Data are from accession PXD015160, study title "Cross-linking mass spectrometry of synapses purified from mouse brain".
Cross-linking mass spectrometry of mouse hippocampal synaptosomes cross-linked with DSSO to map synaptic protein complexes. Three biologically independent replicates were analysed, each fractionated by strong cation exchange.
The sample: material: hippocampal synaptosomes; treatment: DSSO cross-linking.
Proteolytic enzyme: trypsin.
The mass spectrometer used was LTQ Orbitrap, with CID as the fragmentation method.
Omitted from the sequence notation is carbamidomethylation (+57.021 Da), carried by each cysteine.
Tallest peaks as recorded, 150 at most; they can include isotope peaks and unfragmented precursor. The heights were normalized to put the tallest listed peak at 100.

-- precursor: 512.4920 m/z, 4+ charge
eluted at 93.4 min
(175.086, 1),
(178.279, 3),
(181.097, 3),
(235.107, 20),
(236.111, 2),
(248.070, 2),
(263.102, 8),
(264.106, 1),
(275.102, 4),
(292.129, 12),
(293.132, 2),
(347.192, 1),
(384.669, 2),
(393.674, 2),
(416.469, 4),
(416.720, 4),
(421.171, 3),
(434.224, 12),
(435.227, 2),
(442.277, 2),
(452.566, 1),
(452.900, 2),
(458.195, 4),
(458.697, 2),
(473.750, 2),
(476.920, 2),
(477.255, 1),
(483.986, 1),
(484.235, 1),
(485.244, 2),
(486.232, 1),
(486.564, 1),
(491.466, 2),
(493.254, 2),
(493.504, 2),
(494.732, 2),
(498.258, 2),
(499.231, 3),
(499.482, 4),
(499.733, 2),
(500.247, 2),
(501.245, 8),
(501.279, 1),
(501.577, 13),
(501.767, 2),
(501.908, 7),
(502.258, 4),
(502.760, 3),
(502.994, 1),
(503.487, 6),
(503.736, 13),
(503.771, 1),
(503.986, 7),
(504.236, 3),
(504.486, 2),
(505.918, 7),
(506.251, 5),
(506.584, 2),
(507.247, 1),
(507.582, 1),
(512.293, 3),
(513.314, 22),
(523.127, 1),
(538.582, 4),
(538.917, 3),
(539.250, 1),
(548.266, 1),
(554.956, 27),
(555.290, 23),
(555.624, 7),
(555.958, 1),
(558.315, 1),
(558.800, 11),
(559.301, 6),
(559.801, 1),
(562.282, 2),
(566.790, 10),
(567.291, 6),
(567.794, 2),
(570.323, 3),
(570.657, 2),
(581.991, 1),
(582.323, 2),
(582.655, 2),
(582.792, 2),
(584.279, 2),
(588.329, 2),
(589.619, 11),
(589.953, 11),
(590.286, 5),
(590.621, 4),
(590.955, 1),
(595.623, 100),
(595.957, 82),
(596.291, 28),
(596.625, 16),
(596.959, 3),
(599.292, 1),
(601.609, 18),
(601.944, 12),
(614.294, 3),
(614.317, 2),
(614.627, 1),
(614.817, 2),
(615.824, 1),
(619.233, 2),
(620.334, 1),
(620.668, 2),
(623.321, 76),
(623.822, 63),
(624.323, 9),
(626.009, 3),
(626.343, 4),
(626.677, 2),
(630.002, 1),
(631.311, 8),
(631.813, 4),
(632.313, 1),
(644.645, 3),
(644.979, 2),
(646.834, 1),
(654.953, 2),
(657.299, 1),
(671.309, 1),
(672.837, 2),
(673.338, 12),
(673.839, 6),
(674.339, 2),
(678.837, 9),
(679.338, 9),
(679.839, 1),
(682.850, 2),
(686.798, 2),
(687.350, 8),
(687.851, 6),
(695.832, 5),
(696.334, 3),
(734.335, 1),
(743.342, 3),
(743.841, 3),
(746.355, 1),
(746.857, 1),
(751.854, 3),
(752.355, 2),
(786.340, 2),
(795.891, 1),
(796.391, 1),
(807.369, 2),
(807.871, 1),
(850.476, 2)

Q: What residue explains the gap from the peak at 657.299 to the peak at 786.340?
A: Gap: 129.041 | Match: glutamate (E) | Residue mass: 129.043

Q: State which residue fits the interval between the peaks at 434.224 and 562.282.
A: The observed gap, 128.058, agrees with the residue mass of glutamine (Q), 128.059.

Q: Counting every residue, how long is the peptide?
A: 17 residues long.

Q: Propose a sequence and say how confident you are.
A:
1) DFGHVTEEWRDLQSAEK	99%

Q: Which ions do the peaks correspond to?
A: 595.623 -> y15^3, 595.957 -> y15^3+i, 596.291 -> y15^3+2i, 235.107 -> a2, 596.625 -> y15^3+3i, 292.129 -> a3, 434.224 -> y4, 566.790 -> y9^2, 631.311 -> y10^2, 263.102 -> b2, 567.291 -> y9^2+i, 695.832 -> y11^2, 538.582 -> b13^3, 631.813 -> y10^2+i, 458.195 -> b8^2, 743.342 -> b12^2, 743.841 -> b12^2+i, 696.334 -> y11^2+i, 538.917 -> b13^3+i, 644.645 -> y16^3, 236.111 -> a2+i, 393.674 -> b7^2, 384.669 -> b7-H2O^2, 644.979 -> y16^3+i, 458.697 -> b8^2+i, 686.798 -> b11^2, 293.132 -> a3+i, 435.227 -> y4+i, 562.282 -> y5, 567.794 -> y9^2+2i, 786.340 -> b7, 473.750 -> y8^2, 807.369 -> b13^2, 734.335 -> b12-H2O^2, 632.313 -> y10^2+2i, 746.355 -> y12^2, 795.891 -> y13^2, 746.857 -> y12^2+i, 264.106 -> b2+i, 347.192 -> y3, 657.299 -> b6, 539.250 -> b13^3+2i, 796.391 -> y13^2+i, 807.871 -> b13^2+i

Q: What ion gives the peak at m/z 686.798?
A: It is b11^2 at m/z 686.798: the first 11 residues (DFGHVTEEWRD), charge 2+.

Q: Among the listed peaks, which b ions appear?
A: b2, b6, b7, b8, b11, b12 and b13.

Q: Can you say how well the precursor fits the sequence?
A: The theoretical value, m/z 512.4933, yields a relative error of -2.6 ppm.